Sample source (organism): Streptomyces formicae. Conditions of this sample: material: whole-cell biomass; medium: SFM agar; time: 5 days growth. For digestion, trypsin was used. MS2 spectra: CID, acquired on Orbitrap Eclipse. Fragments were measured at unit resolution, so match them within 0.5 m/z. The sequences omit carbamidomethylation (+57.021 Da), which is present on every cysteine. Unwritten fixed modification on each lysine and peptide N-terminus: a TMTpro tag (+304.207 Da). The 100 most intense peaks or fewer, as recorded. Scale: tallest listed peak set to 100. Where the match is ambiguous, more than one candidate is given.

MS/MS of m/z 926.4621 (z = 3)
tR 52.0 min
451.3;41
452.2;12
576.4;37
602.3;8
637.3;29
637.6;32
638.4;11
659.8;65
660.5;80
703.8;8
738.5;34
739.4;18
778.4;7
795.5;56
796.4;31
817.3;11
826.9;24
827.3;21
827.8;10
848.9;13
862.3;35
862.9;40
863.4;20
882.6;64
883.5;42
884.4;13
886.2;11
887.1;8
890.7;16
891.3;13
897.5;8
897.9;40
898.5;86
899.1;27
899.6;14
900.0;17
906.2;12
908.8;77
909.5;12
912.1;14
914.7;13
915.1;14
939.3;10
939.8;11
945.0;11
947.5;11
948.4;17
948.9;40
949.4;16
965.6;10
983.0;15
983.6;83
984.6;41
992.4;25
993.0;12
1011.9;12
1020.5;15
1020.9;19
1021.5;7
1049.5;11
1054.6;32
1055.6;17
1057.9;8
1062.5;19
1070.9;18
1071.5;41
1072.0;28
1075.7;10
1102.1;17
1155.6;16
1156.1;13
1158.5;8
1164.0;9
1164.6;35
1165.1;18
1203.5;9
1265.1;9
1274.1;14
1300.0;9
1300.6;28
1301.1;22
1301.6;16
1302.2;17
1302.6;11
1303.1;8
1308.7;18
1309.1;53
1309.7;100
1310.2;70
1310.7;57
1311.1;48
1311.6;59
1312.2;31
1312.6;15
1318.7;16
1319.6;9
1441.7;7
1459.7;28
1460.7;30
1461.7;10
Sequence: RDGTNVQQDSSCAATSGTWK (99%)
Molecular formula: C102[13C]14H187N31[15N]4O41S; Calculated monoisotopic mass: 2776.3696 Da; Precursor mass error: -1.8 ppm; Share of listed intensity explained: 38%; Bond coverage: 14 of 19; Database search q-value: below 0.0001; Taxon: Streptomyces formicae; Neutral mass: 2776.364 Da; Stretches of unproven order: R1-D2, G3-V6, S11-C12
Assignments:
y1 +K: 451.3
y2 +W: 637.6
y3 +T: 738.5
y4 +G: 795.5
y5 +S: 882.6
y6 +T: 983.6
y7 +A: 1054.6
y11: 1459.7
b2 +RD: 576.4
b6: 947.5
b7 +Q: 1075.7
b8 2+ +Q: 602.3
b9 +D: 1318.7
b9 2+: 659.8
b10 2+ +S: 703.8
b12 2+ +SC: 826.9
b13 2+ +A: 862.9
b14 2+ +A: 897.9
b15 2+ +T: 948.9
b17 2+ +SG: 1020.5
b18 2+ +T: 1071.5
b19 2+ +W: 1164.0
y11-H2O: 1441.7
y15 2+ or y6-H2O: 965.6
y1 M+1: 452.2
y3 M+1: 739.4
y4 M+1: 796.4
y5 M+1: 883.5
y6 M+1: 984.6
y7 M+1: 1055.6
b9 M+1: 1319.6
y11 M+1: 1460.7